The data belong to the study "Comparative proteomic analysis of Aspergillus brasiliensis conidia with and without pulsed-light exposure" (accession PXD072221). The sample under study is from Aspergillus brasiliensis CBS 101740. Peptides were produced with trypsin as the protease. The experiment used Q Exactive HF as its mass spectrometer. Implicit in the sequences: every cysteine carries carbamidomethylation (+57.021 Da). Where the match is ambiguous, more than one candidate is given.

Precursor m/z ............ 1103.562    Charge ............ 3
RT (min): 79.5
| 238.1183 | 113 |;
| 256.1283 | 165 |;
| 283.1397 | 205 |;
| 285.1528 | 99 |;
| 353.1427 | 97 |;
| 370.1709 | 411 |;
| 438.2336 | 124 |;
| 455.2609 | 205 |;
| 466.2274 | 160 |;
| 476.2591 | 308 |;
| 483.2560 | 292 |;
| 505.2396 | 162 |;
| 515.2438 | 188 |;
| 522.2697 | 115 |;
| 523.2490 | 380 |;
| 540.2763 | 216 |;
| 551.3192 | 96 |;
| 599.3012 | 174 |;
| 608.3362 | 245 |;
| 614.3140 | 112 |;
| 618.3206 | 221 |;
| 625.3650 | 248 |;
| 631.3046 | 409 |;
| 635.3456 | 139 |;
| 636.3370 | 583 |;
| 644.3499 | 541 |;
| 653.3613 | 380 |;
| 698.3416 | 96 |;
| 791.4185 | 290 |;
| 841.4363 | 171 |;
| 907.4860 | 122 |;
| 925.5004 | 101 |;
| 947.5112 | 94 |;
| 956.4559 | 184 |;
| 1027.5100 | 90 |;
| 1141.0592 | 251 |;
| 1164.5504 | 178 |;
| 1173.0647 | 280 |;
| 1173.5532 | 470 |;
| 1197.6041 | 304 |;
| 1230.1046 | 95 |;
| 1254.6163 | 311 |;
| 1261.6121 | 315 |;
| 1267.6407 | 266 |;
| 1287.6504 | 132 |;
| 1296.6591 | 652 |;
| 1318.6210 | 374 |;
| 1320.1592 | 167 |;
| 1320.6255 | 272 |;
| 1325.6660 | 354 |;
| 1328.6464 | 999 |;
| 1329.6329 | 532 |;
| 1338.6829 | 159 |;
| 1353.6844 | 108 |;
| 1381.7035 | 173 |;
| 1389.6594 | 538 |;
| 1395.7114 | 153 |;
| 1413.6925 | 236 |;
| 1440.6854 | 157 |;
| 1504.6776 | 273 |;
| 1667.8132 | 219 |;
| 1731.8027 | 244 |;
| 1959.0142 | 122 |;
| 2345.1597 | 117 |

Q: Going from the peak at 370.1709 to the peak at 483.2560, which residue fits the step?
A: The difference is 113.0851, which corresponds to leucine or isoleucine (L/I), residue mass 113.0841.

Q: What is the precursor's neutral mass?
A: By the relation M = (m/z − 1.00728) × 3, M is 3307.664 Da.

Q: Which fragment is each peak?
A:
- y4, 476.2591
- y6, 644.3499
- y7, 791.4185
- y10, 1164.5504
- y11, 1261.6121
- y11^2+, 631.3046
- y12, 1318.6210
- y13, 1389.6594
- y14, 1504.6776
- y16, 1731.8027
- y22^2+, 1173.0647
- y25^2+, 1328.6464
- y27^2+, 1413.6925
- b3, 256.1283
- b4, 370.1709
- b5, 483.2560
- b6, 540.2763
- b7, 653.3613
- y11-CH4SO, 1197.6041
- y11-CH4SO^2+, 599.3012
- y12-CH4SO, 1254.6163
- y13-CH4SO, 1325.6660
- y14-CH4SO, 1440.6854
- y16-CH4SO, 1667.8132
- y22-CH4SO^2+, 1141.0592
- y25-CH4SO^2+, 1296.6591
- y27-CH4SO^2+, 1381.7035
- b3-H2O, 238.1183
- b4-NH3, 353.1427
- b5-NH3, 466.2274
- b6-H2O, 522.2697
- b6-NH3, 523.2490
- b7-H2O, 635.3456
- b7-NH3, 636.3370
- b10-NH3, 947.5112
- a5, 455.2609
- a7, 625.3650
- int. PAN, 283.1397
- int. NLG, 285.1528
- int. PSSDK, 515.2438
- int. PSSDKV, 614.3140

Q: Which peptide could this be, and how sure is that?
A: SPANLGLPTLPSSDKVNIDAGPPM[Oxidation]EFPAPFGR
ID confidence: very strong

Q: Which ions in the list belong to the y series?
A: y4, y6, y7, y10, y11, y12, y13, y14, y16, y22, y25 and y27.

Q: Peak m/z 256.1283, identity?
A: The peak at m/z 256.1283 is assigned to b3, which represents the first 3 residues (SPA), charge 1+.

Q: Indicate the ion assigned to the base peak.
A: The ion observed at m/z 1328.6464 is y25^2+. It represents the last 25 residues (PTLPSSDKVNIDAGPPMEFPAPFGR), charge 2+.